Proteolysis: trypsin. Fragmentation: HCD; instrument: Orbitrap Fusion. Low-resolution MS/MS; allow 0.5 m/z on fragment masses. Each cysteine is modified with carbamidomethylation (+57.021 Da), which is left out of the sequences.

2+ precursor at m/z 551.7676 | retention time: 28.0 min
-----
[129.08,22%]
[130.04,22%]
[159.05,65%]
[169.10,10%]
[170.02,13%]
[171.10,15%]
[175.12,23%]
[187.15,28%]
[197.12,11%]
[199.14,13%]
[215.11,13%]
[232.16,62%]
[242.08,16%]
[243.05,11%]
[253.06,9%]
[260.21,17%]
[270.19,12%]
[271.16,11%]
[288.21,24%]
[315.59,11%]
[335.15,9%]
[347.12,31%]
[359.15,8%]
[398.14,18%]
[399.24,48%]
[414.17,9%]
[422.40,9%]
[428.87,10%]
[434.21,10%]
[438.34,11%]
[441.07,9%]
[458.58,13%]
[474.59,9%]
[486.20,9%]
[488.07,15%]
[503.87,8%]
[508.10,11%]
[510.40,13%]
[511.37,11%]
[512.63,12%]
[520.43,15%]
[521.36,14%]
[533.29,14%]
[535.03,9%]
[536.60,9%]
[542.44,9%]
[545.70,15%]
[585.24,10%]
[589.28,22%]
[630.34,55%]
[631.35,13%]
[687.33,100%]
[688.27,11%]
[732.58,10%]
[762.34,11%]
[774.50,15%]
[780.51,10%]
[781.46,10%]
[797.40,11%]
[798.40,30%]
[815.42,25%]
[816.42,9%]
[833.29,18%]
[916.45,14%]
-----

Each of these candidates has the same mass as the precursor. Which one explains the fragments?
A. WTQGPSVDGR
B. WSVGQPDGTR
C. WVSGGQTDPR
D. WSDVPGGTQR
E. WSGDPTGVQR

Best fit: A
The number of matched b and y ions is 11 for A, 4 for B, 4 for C, 5 for D and 3 for E.

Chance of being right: 99%
Fragment matches: 175.12 y1, 232.16 y2, 347.12 y3, 533.29 y5, 630.34 y6, 687.33 y7, 815.42 y8, 916.45 y9, 288.21 b2, 215.11 y2-17, 797.40 y8-18, 798.40 y8-17, 270.19 b2-18, 398.14 b3-18, 260.21 a2, 399.24 b3-17 or y8-18^2, 631.35 y6 13C, 688.27 y7 13C, 816.42 y8 13C